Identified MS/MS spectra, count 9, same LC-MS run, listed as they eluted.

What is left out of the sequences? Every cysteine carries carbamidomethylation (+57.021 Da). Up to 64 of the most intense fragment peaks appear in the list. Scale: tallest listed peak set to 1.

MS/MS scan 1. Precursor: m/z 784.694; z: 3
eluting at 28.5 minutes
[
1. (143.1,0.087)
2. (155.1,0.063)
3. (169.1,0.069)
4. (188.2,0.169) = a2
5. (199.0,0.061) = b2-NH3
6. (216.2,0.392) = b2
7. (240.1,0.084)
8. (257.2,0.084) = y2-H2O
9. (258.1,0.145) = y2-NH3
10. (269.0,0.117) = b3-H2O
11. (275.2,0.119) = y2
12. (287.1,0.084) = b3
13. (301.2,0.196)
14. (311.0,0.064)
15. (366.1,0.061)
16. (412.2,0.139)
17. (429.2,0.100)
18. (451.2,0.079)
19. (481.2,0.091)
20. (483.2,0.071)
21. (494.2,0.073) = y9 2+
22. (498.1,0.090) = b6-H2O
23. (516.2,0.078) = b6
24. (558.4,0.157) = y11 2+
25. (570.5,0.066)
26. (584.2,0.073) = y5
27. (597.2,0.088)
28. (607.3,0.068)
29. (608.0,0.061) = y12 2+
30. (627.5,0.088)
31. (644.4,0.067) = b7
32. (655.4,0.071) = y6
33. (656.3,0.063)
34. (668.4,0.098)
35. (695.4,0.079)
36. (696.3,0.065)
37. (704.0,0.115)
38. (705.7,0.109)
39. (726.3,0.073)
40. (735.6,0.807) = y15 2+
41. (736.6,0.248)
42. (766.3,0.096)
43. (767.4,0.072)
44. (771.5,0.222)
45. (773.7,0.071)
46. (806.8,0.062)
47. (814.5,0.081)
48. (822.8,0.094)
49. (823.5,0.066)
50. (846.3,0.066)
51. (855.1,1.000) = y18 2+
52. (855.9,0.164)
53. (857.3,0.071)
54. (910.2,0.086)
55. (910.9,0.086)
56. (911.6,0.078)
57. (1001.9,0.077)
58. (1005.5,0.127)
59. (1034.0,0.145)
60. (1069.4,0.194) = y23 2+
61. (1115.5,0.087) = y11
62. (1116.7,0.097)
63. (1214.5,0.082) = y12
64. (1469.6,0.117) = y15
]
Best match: NTAGGDQPAAPGTVGAM(ox)NAAGHDQK, firm
Backbone bonds with an ion: 11 of 24
Organism: Methylorubrum extorquens
Precursor neutral mass: 2351.060 Da
Order taken from the database: N1-T2, G4-D6, P8-A10, P11-T13, G15-A16, M17-A19, G21-D23, Q24-K25

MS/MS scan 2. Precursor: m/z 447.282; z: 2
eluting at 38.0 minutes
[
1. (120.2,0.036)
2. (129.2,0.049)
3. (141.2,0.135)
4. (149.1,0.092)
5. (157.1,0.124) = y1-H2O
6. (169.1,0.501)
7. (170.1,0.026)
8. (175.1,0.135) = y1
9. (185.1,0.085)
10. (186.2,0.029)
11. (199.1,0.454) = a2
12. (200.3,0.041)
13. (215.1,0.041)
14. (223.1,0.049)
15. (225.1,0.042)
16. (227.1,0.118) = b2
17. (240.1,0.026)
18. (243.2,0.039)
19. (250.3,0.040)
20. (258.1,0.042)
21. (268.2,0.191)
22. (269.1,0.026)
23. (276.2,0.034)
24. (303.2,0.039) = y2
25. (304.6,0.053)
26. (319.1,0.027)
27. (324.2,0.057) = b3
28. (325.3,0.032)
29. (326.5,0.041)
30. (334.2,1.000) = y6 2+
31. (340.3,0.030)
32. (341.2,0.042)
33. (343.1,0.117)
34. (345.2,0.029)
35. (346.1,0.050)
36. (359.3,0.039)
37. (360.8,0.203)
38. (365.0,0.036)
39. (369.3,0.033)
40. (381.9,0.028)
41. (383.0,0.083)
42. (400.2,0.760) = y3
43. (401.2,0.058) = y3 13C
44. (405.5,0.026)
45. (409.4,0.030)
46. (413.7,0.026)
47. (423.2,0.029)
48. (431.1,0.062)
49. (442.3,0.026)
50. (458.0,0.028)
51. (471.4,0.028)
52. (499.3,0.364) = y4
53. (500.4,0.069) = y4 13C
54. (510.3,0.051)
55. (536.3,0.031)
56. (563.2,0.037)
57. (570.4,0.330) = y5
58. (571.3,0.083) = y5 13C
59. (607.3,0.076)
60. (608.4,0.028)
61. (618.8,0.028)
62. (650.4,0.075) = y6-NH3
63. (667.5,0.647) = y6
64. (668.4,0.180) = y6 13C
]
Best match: ILPAVPQR, firm
Backbone bonds with an ion: 6 of 7
Precursor neutral mass: 892.549 Da
Order taken from the database: none

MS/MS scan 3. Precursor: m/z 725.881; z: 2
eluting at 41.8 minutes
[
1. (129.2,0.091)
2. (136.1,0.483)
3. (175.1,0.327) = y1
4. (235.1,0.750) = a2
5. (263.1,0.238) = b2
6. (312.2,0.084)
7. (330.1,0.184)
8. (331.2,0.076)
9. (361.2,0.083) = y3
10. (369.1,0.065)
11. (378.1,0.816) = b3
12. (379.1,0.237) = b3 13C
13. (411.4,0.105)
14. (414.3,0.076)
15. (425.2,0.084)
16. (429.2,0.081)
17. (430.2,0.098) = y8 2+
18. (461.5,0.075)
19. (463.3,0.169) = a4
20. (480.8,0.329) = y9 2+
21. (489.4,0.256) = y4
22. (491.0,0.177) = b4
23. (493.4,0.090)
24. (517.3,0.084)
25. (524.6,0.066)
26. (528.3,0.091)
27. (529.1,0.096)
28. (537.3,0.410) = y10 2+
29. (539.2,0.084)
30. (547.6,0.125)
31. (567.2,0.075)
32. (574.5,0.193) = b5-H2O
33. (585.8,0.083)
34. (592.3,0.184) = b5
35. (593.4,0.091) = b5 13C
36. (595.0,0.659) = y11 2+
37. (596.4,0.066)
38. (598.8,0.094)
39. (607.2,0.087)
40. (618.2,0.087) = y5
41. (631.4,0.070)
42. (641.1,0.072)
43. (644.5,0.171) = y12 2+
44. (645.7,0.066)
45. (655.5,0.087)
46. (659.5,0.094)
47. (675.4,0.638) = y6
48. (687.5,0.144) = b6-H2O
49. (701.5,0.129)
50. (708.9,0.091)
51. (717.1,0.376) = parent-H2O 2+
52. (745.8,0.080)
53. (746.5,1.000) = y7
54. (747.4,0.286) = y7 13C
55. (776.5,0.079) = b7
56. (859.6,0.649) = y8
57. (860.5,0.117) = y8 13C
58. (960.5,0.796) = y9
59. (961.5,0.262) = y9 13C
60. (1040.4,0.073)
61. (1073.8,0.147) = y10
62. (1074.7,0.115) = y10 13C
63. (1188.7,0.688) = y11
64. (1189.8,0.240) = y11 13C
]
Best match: YVDLTIAGEKADR, firm
Backbone bonds with an ion: 11 of 12
Precursor neutral mass: 1449.747 Da
Order taken from the database: A11-D12

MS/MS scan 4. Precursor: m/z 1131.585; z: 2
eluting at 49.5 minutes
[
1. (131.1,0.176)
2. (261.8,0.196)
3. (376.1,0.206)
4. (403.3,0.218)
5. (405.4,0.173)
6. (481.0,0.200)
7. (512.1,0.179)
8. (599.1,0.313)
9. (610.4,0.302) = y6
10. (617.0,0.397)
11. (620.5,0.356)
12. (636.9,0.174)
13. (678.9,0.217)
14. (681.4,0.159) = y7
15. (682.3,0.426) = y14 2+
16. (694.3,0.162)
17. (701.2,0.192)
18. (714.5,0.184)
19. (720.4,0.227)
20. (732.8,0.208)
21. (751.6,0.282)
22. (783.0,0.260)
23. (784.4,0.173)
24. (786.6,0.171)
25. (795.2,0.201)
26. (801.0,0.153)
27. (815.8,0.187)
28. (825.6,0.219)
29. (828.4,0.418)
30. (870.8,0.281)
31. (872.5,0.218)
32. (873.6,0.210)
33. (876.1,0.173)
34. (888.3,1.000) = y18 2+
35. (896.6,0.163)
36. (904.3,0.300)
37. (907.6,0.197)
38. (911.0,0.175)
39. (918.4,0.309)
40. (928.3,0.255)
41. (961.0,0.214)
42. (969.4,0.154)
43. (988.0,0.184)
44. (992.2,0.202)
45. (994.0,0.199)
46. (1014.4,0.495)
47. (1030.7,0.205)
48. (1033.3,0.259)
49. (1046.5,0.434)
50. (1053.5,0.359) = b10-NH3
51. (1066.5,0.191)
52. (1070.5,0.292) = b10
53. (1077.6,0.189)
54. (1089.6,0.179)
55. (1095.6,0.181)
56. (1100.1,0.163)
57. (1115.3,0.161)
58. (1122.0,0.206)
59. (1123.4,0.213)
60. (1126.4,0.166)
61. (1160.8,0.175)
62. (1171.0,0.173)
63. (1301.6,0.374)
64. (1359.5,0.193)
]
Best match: WSDVPAENGNAQALKAPAPAVR, good
Backbone bonds with an ion: 5 of 21
Organism: Methylorubrum extorquens
Precursor neutral mass: 2261.155 Da
Order taken from the database: W1-V4, P5-N8, G9-N10, A11-K15, P17-R22

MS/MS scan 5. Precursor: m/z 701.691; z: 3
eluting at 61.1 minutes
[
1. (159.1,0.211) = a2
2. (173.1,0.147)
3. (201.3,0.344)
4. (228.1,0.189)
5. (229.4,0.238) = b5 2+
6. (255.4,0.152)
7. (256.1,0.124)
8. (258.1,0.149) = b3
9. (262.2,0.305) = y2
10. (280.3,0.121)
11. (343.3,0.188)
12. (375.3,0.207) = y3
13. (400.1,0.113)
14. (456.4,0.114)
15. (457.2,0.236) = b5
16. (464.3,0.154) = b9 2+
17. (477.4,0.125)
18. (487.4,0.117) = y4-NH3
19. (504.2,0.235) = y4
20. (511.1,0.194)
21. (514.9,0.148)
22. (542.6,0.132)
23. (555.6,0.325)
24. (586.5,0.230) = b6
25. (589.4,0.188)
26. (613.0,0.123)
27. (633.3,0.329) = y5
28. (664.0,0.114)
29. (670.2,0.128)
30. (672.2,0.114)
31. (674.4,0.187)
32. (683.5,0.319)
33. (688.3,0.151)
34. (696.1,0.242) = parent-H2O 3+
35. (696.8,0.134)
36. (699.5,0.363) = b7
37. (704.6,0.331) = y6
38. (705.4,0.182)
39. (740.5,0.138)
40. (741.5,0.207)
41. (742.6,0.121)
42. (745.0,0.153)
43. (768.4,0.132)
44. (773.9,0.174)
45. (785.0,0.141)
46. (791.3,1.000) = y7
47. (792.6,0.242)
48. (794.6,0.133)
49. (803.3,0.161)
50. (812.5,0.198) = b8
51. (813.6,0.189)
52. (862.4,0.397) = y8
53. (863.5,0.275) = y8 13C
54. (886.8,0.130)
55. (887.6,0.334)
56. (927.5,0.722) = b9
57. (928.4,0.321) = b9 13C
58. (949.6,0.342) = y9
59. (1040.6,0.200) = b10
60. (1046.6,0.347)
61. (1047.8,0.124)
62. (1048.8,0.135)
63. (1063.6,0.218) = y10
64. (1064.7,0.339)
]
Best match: ADAKAELIDINSASAEELSR, firm
Backbone bonds with an ion: 15 of 19
Organism: Methylorubrum extorquens
Precursor neutral mass: 2102.051 Da
Order taken from the database: A1-A3, K4-A5, S19-R20

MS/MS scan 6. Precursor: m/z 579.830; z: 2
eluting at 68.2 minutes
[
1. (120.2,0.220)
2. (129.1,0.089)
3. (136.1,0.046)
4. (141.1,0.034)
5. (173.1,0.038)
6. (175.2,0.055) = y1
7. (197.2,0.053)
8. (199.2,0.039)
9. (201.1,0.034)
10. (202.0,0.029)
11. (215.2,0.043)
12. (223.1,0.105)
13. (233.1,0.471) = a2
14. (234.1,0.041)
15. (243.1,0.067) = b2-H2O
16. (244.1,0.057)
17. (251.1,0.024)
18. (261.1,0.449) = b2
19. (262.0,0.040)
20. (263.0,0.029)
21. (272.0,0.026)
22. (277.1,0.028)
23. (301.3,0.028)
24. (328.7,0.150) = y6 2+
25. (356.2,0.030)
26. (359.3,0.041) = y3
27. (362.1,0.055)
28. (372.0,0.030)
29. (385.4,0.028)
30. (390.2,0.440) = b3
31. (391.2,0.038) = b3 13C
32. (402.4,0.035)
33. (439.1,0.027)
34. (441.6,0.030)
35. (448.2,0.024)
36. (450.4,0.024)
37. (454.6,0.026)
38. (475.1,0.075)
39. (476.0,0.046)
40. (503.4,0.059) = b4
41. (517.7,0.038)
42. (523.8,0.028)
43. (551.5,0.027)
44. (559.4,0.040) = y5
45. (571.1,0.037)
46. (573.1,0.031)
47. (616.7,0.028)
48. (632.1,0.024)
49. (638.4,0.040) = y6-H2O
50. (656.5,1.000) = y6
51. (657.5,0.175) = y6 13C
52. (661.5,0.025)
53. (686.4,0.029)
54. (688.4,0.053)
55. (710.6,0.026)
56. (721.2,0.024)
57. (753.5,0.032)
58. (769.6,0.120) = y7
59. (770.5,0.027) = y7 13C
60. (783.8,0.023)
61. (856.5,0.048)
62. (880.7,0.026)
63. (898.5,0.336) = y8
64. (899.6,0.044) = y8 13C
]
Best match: FLEIPAEAIR, firm
Backbone bonds with an ion: 6 of 9
Organism: Methylorubrum extorquens
Precursor neutral mass: 1157.645 Da
Order taken from the database: F1-L2, A6-E7, A8-I9

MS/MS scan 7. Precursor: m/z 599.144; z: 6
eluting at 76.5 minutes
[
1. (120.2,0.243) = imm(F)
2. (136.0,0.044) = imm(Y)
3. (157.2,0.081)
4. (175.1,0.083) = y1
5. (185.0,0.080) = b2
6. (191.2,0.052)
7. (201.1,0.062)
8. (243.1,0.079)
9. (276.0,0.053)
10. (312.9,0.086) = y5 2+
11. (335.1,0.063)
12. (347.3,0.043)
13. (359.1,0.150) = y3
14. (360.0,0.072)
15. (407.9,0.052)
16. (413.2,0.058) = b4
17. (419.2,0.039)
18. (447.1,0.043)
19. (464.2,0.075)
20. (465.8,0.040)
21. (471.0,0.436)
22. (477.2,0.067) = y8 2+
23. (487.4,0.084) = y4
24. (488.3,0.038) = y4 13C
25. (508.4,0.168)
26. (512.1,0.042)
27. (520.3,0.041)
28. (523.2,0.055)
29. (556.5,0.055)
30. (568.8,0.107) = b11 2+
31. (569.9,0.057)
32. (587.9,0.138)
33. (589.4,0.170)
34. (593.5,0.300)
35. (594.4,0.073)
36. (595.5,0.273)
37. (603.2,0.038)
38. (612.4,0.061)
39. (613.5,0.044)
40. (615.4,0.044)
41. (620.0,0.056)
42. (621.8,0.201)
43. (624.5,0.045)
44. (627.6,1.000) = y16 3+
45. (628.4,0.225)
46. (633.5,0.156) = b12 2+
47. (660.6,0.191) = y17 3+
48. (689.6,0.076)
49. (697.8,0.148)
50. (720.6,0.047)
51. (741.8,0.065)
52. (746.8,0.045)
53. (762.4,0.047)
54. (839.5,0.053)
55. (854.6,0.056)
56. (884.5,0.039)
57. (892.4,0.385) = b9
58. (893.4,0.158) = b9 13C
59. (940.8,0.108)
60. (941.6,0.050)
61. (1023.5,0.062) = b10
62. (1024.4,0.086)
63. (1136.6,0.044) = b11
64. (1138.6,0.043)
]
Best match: ALLDAAHEAMLEAFQVPPGDRYQIVTEHKPSR, good
Backbone bonds with an ion: 13 of 31
Precursor neutral mass: 3588.820 Da
Order taken from the database: A1-L2, L3-D4, A5-A9, A13-Q15, P17-I24, V25-E27, P30-S31

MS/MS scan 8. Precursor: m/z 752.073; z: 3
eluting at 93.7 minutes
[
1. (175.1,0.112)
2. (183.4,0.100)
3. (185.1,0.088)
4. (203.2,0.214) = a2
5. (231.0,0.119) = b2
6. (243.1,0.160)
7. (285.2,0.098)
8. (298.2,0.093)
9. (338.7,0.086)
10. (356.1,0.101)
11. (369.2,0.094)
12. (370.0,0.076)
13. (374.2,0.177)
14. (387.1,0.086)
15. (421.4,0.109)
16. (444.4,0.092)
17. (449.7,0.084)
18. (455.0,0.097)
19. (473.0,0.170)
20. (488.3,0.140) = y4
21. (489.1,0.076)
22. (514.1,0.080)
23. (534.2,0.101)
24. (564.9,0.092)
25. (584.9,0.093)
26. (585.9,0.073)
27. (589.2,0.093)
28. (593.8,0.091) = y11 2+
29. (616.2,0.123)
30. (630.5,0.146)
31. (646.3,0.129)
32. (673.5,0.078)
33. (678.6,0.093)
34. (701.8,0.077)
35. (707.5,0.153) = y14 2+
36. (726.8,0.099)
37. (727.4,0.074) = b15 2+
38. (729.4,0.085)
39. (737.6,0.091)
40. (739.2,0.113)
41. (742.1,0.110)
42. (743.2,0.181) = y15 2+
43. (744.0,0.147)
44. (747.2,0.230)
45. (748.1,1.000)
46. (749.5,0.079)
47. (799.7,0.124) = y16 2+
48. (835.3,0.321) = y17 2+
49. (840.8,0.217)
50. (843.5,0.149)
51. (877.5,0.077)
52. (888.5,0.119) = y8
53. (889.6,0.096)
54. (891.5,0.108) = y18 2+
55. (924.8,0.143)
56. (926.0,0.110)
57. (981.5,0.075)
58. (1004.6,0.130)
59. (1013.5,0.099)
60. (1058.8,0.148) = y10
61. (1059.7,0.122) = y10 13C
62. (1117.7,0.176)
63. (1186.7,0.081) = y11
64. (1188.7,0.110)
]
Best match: MVNQIAIAGAVQGLSEAIHFGK, firm
Backbone bonds with an ion: 11 of 21
Precursor neutral mass: 2253.197 Da
Order taken from the database: M1-V2, N3-Q4, G9-V11, G13-L14, E16-I18, H19-K22

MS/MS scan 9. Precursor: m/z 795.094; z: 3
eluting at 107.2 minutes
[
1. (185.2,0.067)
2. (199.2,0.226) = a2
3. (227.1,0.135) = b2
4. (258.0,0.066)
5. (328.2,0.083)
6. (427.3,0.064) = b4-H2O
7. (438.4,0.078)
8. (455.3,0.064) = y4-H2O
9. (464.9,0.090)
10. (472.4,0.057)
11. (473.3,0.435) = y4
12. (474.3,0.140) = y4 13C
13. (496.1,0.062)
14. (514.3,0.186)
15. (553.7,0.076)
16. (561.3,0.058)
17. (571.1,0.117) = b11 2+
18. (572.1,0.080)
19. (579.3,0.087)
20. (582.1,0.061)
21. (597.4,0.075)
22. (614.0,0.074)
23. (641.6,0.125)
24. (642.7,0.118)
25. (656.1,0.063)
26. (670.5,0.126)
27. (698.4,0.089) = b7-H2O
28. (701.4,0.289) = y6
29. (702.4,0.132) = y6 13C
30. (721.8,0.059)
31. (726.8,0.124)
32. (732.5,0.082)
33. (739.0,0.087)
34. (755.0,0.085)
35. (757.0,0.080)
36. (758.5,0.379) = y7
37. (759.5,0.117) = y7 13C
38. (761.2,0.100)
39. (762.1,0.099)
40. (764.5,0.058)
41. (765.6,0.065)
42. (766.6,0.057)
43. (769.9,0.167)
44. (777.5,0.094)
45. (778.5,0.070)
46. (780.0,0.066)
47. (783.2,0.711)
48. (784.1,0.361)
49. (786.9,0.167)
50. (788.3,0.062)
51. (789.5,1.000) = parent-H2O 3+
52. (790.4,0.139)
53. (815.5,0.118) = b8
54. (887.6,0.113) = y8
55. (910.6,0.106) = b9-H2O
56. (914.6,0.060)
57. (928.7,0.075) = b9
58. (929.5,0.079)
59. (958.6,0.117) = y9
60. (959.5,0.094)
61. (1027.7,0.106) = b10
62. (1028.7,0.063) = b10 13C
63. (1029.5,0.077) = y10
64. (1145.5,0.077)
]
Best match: ILSMVDGVIVLVDAAEGPMPQTK, good
Backbone bonds with an ion: 11 of 22
Organism: Methylorubrum extorquens
Precursor neutral mass: 2382.260 Da
Order taken from the database: S3-V8, V12-D13, P18-M19, P20-K23

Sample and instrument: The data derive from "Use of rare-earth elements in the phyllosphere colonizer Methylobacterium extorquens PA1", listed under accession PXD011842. Species of origin: Methylorubrum extorquens PA1. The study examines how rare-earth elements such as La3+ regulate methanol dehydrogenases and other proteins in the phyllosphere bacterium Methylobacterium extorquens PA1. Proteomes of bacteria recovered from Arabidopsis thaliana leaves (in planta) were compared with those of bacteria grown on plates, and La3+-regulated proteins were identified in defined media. Experimental condition: strain: PA1; material: bacterial cells; setting: in planta (Arabidopsis thaliana phyllosphere). The peptides come from proteins digested with trypsin. Tandem mass spectra were obtained on Orbitrap Fusion by means of HCD fragmentation. Fragments were measured at unit resolution, so match them within 0.5 m/z.